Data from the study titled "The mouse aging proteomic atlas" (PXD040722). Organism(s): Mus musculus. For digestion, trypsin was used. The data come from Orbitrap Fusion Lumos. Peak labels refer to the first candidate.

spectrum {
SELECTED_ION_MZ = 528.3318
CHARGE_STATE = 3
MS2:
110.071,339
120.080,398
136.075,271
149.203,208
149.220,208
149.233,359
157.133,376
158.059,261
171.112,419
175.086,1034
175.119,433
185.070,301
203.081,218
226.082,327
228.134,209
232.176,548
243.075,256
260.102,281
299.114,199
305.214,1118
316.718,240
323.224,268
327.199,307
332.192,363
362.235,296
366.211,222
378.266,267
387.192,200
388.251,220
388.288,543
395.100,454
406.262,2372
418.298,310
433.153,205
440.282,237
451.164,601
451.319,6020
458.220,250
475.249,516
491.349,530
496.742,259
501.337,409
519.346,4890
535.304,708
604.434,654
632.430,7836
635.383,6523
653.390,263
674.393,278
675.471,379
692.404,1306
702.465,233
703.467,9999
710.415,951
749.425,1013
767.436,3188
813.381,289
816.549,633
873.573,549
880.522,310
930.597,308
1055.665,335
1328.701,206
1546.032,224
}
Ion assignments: y1+ 451.319, y2+ 653.390, y2++ 327.199, y3+ 710.415, y4+ 767.436, y5+ 880.522, b1+ 406.262, b2+ 519.346, b3+ 632.430, b4+ 703.467, b5+ 816.549, b6+ 873.573, b7+ 930.597, y2-H2O+ 635.383, y3-H2O+ 692.404, y4-H2O+ 749.425, b2-H2O+ 501.337, a1+ 378.266, a2+ 491.349, a3+ 604.434, a4+ 675.471, internal IG 171.112, internal IGG 228.134, internal GW[+15.9949] 260.102, intact tag 305.214
Interpretation: [+304.2071]-TLLAIGGW[+15.9949]K[+304.2071] (90%)
PTMs: a TMTpro tag on the N-terminus, oxidation on W8 and a TMTpro tag on K9
Molecular formula: C62[13C]14H125N13[15N]4O18
Error: -0.2 ppm
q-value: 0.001
Measured neutral mass: 1581.974 Da